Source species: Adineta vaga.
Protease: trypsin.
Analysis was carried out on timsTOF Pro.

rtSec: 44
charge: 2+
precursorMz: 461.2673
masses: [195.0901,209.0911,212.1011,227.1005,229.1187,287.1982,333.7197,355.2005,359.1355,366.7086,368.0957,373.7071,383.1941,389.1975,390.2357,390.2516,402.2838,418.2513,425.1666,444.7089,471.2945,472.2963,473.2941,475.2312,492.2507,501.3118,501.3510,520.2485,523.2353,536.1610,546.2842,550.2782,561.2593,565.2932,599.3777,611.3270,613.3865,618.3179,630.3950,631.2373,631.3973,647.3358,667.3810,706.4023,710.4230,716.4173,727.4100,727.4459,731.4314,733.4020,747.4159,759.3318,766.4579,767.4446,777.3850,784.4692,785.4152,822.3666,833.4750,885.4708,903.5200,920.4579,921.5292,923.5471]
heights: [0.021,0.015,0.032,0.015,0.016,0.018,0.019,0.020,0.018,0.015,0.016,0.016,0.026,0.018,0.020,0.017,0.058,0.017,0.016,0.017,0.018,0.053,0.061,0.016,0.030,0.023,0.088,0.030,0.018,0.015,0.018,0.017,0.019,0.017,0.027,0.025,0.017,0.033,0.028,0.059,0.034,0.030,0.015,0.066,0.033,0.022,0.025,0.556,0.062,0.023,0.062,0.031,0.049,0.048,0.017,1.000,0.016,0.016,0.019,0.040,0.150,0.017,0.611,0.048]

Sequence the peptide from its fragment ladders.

The uncharged mass of the precursor at m/z 461.2673 (2+) is 920.520 Da.

y ions read from the C-terminal end; the starting point is water plus a proton (19.018):
y ion 402.2838: +383.2660 = residues left unassigned
y ion 501.3510: +99.0672 = V
y ion 630.3950: +129.0440 = E
y ion 727.4459: +97.0509 = P
y ion 784.4692: +57.0233 = G
End of the y ladder to MH+: 137.06 = H

Beginning at a proton (1.007), read the b ions from the N-terminus:
b2 195.0901: +194.0828 = a gap that may be G + H (this step gives no order)
b ion 520.2485: +325.1584 = residues left unassigned
b ion 747.4159: +227.1674 = a gap that may be K + V (this step gives no order)
Taking water and the last b ion from MH+ leaves 156.10 = R

Putting the steps together: HGPEV{227.1674}R. This is not a full sequence.

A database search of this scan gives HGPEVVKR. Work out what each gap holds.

Gap 227.1674 -> VK (227.163)
The peptide's calculated mass is 920.519 Da.

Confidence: 99%
What each peak is:
b2	195.0901
int EV	229.1187
int GPEV	383.1941
y3	402.2838
y4	501.3510
b5	520.2485
y5	630.3950
y6-NH3	710.4230
y6	727.4459
b7	747.4159
y7-H2O	766.4579
y7-NH3	767.4446
y7	784.4692
parent	921.5292